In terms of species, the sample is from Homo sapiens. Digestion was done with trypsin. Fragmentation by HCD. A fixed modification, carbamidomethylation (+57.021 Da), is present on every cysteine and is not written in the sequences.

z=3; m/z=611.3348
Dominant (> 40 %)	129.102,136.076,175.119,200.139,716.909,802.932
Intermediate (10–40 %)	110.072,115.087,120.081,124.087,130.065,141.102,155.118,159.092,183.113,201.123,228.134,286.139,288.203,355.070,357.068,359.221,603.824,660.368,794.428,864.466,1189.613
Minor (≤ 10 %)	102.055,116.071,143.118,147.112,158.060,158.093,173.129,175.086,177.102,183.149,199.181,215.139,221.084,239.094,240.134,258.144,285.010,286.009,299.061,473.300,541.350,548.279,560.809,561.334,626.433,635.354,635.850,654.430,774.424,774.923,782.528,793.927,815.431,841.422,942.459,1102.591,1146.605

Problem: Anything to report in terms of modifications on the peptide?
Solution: The answer is no.

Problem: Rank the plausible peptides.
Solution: NIGDLLSSSIDRTATLR, high

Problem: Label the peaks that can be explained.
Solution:
200.139 → a2
802.932 → y15(2+)
175.119 → y1
716.909 → y13(2+)
359.221 → y6(2+)
183.113 → LS-H2O internal
603.824 → y11(2+)
660.368 → y12(2+)
286.139 → IGD internal
228.134 → b2
288.203 → y2
201.123 → LS internal
1189.613 → y11-NH3
794.428 → y15-H2O(2+) iso1
774.923 → y14(2+) iso1
793.927 → y15-H2O(2+)
561.334 → y5
173.129 → LS-CO internal
815.431 → y7-NH3
774.424 → y14(2+)
158.093 → y1-NH3
215.139 → TL internal
1102.591 → y10-NH3

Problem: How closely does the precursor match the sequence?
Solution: Calculation gives m/z 611.3339, hence an error of +1.4 ppm.

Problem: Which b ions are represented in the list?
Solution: b2.

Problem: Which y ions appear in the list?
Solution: y1, y2, y5, y6, y11, y12, y13, y14 and y15.